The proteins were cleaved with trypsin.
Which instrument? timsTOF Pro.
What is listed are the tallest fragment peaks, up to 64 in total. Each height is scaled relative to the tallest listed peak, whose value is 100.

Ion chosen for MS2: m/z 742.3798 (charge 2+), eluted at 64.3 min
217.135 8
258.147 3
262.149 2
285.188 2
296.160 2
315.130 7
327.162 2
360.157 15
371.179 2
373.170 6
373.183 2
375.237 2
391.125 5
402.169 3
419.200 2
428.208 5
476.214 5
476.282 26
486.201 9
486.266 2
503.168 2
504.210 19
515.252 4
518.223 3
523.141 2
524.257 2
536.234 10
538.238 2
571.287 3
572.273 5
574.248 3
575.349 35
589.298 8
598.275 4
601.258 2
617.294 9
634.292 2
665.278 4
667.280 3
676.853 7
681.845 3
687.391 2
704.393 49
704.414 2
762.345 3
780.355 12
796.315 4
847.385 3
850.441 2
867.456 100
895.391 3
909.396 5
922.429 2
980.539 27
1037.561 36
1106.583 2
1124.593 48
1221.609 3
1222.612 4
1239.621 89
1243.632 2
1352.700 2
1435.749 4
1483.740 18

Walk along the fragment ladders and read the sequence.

The neutral mass calculated from the precursor m/z 742.3798 and charge 2+ is 1482.745 Da.

The y series goes from the C-terminus, and its starting value is water plus a proton (19.018):
y2 262.149: +243.131 = perhaps D + K, or R + S (order unknown)
y3 375.237: +113.088 = L/I
y4 476.282: +101.045 = T
y5 575.349: +99.067 = V
y6 704.393: +129.044 = E
y7 867.456: +163.063 = Y
y8 980.539: +113.083 = L/I
y9 1037.561: +57.022 = G
y10 1124.593: +87.032 = S
y11 1239.621: +115.028 = D
y12 1352.700: +113.079 = L/I
From the last y ion up to MH+: 131.05 = M

b ladder as read from the N-terminus, with a proton (1.007) as the base:
b? 360.157: +359.150 = an unresolved gap
b? 504.210: +144.053 = perhaps G + S (order unknown)
b? 617.294: +113.084 = L/I
b? 780.355: +163.061 = Y
b? 909.396: +129.041 = E
b? 1222.612: +313.216 = an unresolved gap
Remaining mass between the last b ion and MH+ - H2O: 243.13 = perhaps D + K, or R + S (order unknown)

Sequence with mass gaps: MLDSGLYEVTL[gap 243.131]. Each L may be isoleucine.

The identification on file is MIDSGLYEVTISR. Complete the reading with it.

SR accounts for the 243.131 gap (calc. 243.133).
Total: 1482.739 Da calculated, 1482.745 Da from the precursor.

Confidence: 99%
Labelled peaks: {"a_2": 217.135, "y_2": 262.149, "b_3": 360.157, "IDSG internal": 373.170, "y_3": 375.237, "a_5": 476.214, "y_4": 476.282, "b_5-H2O": 486.201, "b_5": 504.210, "y_5": 575.349, "a_6": 589.298, "b_6": 617.294, "y_12^2+": 676.853, "y_6": 704.393, "b_7-H2O": 762.345, "b_7": 780.355, "y_7": 867.456, "b_8": 909.396, "y_8": 980.539, "y_9": 1037.561, "y_10-H2O": 1106.583, "y_10": 1124.593, "y_11-H2O": 1221.609, "b_11": 1222.612, "y_11": 1239.621, "y_12": 1352.700, "p": 1483.740}